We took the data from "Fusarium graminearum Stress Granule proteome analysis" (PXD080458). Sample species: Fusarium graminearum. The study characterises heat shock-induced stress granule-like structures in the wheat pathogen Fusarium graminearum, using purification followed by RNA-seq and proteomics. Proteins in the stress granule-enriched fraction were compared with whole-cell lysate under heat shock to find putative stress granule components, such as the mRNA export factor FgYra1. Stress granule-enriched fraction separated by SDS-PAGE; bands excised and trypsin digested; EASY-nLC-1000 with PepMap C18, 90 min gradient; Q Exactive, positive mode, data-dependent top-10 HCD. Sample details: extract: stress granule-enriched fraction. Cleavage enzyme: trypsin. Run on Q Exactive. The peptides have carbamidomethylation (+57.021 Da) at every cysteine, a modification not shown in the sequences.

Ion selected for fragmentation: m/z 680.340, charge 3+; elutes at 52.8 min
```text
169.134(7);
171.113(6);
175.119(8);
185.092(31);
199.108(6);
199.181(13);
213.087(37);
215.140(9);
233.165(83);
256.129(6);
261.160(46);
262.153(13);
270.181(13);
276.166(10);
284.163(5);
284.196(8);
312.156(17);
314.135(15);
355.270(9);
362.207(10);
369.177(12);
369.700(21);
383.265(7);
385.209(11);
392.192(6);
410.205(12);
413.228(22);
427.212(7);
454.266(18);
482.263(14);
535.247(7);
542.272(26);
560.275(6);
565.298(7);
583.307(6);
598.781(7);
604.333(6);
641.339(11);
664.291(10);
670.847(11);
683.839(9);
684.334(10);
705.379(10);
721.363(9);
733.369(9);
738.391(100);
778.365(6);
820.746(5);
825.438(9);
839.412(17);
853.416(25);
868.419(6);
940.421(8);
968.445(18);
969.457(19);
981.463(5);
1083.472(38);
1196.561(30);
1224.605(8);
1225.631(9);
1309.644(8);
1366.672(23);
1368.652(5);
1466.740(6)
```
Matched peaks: y1 = 175.12, y2 = 276.17, y3 = 413.23, y4 = 542.27, y5 = 641.34, y6 = 738.39, y6^2+ = 369.70, y7 = 853.42, y7^2+ = 427.21, y8 = 968.45, y9 = 1083.47, y10 = 1196.56, y10^2+ = 598.78, y11 = 1309.64, y12 = 1366.67, y12^2+ = 683.84, y13^2+ = 733.37, y15^2+ = 839.41, b2 = 261.16, b3 = 362.21, y6-NH3 = 721.36, a2 = 233.17, GL internal = 171.11, PD-CO internal = 185.09, TP internal = 199.11, PD internal = 213.09, LT internal = 215.14, VGL internal = 270.18, GLL internal = 284.20, PDV internal = 312.16, TPD internal = 314.14, PDVG internal = 369.18, VGLL internal = 383.27, DVGL internal = 385.21, PDVGL internal = 482.26, y12^2+ M+1 = 684.33, y8 M+1 = 969.46
Candidate sequences:
* FLTPDVGLLDDDPVEHTR (confident)
Modifications: none
Elemental formula: C90H139N23O31
Theoretical neutral mass: 2038.0007 Da
Intensity explained: 77%
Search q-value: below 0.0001
From protein: GPN-loop GTPase 3 (FGRRES_15740, Q4IQT8)
Observed mass: 2037.998 Da
Order not fixed by the main ion series: F1-L2, P4-D5